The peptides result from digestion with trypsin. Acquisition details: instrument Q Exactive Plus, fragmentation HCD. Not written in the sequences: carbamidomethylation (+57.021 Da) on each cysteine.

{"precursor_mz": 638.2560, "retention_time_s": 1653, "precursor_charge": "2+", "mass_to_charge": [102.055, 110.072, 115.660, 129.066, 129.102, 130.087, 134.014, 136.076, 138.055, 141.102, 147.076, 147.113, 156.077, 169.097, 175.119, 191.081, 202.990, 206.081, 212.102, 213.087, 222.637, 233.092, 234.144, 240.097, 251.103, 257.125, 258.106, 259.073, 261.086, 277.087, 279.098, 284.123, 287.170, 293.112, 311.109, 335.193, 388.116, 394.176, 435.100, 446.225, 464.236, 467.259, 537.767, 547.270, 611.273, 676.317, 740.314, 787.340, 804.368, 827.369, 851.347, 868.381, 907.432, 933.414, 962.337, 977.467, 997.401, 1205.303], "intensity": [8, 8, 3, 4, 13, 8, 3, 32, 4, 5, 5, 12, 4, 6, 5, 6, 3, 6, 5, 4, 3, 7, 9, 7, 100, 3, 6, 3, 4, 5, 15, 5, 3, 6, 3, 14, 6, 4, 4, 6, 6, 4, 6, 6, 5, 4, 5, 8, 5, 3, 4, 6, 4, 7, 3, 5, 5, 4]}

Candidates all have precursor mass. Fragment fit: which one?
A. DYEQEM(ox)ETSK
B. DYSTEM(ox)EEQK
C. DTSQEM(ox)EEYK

DYEQEM(ox)ETSK, labeled A.

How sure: 99%
Annotation:
* 147.11 = y1
* 234.14 = y2
* 335.19 = y3
* 464.24 = y4
* 611.27 = y5
* 740.31 = y6
* 868.38 = y7
* 279.10 = b2
* 129.10 = y1-H2O
* 130.09 = y1-NH3
* 446.23 = y4-H2O
* 547.27 = y5-CH4SO
* 676.32 = y6-CH4SO
* 851.35 = y7-NH3
* 933.41 = y8-CH4SO
* 261.09 = b2-H2O
* 251.10 = a2
* 240.10 = EQ-H2O internal
* 258.11 = EQ internal
* 259.07 = EM(ox)-H2O internal
* 277.09 = EM(ox) internal
* 293.11 = YE internal
* 102.06 = immonium E
* 136.08 = immonium Y